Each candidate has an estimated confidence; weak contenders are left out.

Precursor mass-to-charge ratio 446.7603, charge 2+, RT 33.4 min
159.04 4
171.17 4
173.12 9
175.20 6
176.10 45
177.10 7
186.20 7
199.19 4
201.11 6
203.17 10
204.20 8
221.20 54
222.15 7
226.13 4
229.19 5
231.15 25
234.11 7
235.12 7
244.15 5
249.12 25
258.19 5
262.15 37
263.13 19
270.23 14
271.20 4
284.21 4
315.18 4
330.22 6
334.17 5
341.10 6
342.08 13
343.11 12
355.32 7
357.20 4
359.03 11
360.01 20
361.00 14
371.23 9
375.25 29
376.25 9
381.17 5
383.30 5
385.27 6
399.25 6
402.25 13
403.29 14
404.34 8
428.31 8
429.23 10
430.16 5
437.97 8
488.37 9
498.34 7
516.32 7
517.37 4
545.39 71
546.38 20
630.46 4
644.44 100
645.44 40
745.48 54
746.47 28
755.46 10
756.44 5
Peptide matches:
1. FTVGLIDK [99%]
Mass error: -0.6 ppm
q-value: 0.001
Measured neutral mass: 891.506 Da
Labelled peaks: y6 (644.44); y5 (545.39); y7 (745.48); a2 (221.20); y6 isotope (645.44); y2 (262.15); y3 (375.25); b7 (746.47); b2 (249.12); b2-18 (231.15); y5 isotope (546.38); y3 isotope (376.25); y4 (488.37); precursor-18^2 (437.97); b3-18 (330.22); y2-18 (244.15); y3-18 (357.20)

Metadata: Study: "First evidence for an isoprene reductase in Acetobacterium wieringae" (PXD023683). Recorded for this sample: organism: enrichment culture (Acetobacterium wieringae and Comamonas sp.); material: cells; medium: H2/bicarbonate minimal medium; treatment: no isoprene; time: 10 days. Enzyme: trypsin. Mass spectrometer: Orbitrap Fusion Lumos. Fragmentation method: HCD. Expect fragment mass errors of up to 0.5 m/z.